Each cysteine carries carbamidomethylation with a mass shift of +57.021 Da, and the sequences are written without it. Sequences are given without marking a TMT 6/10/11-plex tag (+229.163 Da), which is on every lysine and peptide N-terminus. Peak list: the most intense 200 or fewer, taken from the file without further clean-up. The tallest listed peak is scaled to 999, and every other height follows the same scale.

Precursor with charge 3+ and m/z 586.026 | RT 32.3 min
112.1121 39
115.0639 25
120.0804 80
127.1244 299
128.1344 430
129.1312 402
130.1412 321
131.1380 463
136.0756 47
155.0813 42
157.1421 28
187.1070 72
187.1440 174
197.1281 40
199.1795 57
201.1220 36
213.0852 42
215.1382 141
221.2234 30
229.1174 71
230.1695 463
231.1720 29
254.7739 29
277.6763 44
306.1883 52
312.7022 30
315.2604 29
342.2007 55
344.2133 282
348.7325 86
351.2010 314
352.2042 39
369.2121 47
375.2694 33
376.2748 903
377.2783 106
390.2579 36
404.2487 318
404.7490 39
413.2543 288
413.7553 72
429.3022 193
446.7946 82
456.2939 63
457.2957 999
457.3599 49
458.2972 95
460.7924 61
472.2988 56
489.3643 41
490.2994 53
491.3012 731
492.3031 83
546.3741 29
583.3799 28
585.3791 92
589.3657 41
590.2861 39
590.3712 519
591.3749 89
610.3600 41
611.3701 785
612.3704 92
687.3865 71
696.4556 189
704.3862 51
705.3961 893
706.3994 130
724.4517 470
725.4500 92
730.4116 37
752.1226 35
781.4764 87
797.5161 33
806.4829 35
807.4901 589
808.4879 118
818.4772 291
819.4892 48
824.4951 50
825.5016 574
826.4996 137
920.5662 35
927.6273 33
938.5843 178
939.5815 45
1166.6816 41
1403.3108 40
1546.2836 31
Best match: NIPGITLLDVN[Deamidated]K [near certain, 99%]
Formula: C74[13C]8H140N16[15N]2O23
Intensity explained: 79%
Bonds covered: 10 of 11
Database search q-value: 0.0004
Precursor neutral mass: 1755.056 Da
Assigned peaks:
127.1244 tag reporter
128.1344 tag reporter
129.1312 tag reporter
130.1412 tag reporter
131.1380 tag reporter
155.0813 internal PG
187.1440 internal IT-CO
197.1281 internal IT-H2O
201.1220 internal LD-CO
215.1382 internal IT
229.1174 internal LD
230.1695 cleaved tag
231.1720 cleaved tag isotope
342.2007 internal LLD
344.2133 b1
369.2121 internal PGIT
376.2748 y1
377.2783 y1 isotope
429.3022 a2
457.2957 b2
458.2972 b2 isotope
491.3012 y2
492.3031 y2 isotope
590.3712 y3
591.3749 y3 isotope
611.3701 b4
612.3704 b4 isotope
687.3865 y4-H2O
696.4556 a5
705.3961 y4
706.3994 y4 isotope
724.4517 b5
725.4500 b5 isotope
807.4901 b6-H2O
808.4879 b6-H2O isotope
818.4772 y5
825.5016 b6
826.4996 b6 isotope
920.5662 b7-H2O
938.5843 b7
939.5815 b7 isotope

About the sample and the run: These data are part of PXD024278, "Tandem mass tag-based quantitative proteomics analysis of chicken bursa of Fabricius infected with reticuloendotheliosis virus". Source species: Gallus gallus. The study examines how reticuloendotheliosis virus infection changes the proteome of the chicken bursa of Fabricius over time. Uninfected control chickens were compared with chickens 7, 14, 21 and 28 days after intraperitoneal infection, three chickens per group, using TMT labelling with all groups pooled in each multiplexed set. The sample: strain: specific-pathogen-free chicken; material: bursa of Fabricius; fraction: 5. The proteins underwent trypsin digestion. Spectra were acquired by HCD fragmentation; the instrument was Q Exactive Plus.